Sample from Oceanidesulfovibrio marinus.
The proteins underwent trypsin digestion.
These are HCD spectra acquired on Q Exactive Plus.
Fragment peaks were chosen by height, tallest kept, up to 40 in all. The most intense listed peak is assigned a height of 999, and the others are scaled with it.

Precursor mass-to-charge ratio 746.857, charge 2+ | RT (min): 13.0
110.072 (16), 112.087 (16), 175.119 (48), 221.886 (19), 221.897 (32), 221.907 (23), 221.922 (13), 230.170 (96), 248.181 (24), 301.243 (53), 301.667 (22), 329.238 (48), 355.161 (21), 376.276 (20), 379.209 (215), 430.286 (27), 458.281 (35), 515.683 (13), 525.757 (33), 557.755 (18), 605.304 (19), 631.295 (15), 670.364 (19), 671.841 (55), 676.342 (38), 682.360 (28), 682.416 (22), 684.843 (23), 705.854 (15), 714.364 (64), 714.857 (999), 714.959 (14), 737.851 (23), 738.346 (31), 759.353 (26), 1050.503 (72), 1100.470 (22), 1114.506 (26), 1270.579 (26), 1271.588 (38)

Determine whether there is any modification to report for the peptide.
Yes, it bears a TMT 6/10/11-plex tag on the N-terminus and oxidation on M3.

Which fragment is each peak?
ion	m/z
y1 +R	175.119
y3 +FG	379.209
y5 +HD	631.295
y6 +Q	759.353
b1 +[+229.1629]-V	329.238
b2 +E	458.281
b7	1114.506
b7^2+	557.755
y9-64	1100.470
b4-64	670.364
b7-64	1050.503
a1	301.243
a2	430.286
parent-64^2+	714.857
parent-18^2+	737.851
parent-17^2+	738.346
imm. H	110.072
imm. R-17	112.087
intact tag	230.170

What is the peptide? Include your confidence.
* [+229.1629]-VEM[+15.9949]EQHDFGR (prob. 0.99)

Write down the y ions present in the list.
y1, y3, y5 and y6.

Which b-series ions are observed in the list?
b1, b2 and b7.

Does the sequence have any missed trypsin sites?
There are none.